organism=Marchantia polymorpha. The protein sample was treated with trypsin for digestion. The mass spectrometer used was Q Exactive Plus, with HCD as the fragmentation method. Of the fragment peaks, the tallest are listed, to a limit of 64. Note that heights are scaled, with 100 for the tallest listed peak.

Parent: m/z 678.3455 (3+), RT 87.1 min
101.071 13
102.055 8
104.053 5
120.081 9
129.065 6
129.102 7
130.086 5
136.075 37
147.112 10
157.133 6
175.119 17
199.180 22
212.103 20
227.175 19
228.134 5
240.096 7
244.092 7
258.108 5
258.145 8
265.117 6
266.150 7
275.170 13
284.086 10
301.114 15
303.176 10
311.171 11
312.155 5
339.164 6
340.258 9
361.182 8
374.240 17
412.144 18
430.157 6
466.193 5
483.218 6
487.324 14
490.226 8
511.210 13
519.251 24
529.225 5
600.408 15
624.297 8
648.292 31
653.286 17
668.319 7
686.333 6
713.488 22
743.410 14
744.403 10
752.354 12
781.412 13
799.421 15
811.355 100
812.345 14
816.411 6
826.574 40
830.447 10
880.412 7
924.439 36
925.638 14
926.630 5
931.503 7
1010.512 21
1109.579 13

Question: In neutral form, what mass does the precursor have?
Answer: 2032.015 Da; that is (m/z − 1.00728) times 3.

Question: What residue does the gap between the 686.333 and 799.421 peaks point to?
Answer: The spacing of 113.088 matches leucine or isoleucine (L/I), whose residue mass is 113.084.

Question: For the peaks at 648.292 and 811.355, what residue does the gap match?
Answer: The gap equals 163.063 and corresponds to tyrosine (Y), which has a residue mass of 163.063.

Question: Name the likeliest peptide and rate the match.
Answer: LGTEGLDLPNVIYESEQR
Chance of being right: 0.99

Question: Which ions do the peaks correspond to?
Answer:
mz,ion
101.071,Q immonium
102.055,E immonium
136.075,Y immonium
175.119,y1
303.176,y2
311.171,internal PNV
519.251,y4
648.292,y5
668.319,b7-H2O
686.333,b7
781.412,b8-H2O
799.421,b8
811.355,y6
924.439,y7
1010.512,b10
1109.579,b11
Probably mixed in: EGDQVLLLIVQK (2+), giving y1 147.112, y2 275.170, y3 374.240, b4 430.157, y4 487.324, b5 529.225, y5 600.408, y6 713.488, y7 826.574, y8 925.638